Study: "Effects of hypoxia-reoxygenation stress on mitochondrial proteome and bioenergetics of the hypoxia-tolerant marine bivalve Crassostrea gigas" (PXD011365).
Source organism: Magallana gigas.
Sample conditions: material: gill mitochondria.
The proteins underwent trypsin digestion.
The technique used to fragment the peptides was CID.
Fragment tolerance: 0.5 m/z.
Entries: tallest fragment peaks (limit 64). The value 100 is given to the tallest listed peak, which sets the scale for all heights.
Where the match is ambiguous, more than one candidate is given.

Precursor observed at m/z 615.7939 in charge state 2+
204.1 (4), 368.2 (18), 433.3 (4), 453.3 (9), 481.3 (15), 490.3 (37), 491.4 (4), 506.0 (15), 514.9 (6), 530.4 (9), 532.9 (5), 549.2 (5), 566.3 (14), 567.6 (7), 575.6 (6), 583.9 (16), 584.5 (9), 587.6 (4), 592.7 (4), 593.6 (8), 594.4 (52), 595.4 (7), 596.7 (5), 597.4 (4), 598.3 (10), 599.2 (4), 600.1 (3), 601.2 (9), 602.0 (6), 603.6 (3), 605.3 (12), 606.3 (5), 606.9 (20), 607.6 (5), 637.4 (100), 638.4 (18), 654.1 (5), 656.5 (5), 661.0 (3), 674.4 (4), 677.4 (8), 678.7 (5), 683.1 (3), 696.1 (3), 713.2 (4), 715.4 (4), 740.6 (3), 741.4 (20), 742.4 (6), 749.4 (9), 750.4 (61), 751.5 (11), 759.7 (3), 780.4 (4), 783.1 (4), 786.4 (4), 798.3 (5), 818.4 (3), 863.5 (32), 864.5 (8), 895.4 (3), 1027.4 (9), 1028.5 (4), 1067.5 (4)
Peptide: YGM(ox)IIFGNDGK
Confidence: 99%
Next best: nothing close
Mods: oxidation on M3 | Calculated monoisotopic mass: 1229.5751 Da | Mass error: -1.5 ppm | Explained intensity: 66% | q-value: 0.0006
Ion assignments:
  368.2 b_3
  433.3 y_4
  453.3 a_4
  481.3 b_4
  490.3 y_5
  491.4 y_5 iso1
  506.0 y_9^2
  594.4 b_5
  595.4 b_5 iso1
  606.9 precursor-H2O^2
  637.4 y_6
  638.4 y_6 iso1
  741.4 b_6
  742.4 b_6 iso1
  750.4 y_7
  751.5 y_7 iso1
  780.4 b_7-H2O
  798.3 b_7
  863.5 y_8
  864.5 y_8 iso1
  895.4 b_8-NH3
  1027.4 b_9
  1028.5 b_9 iso1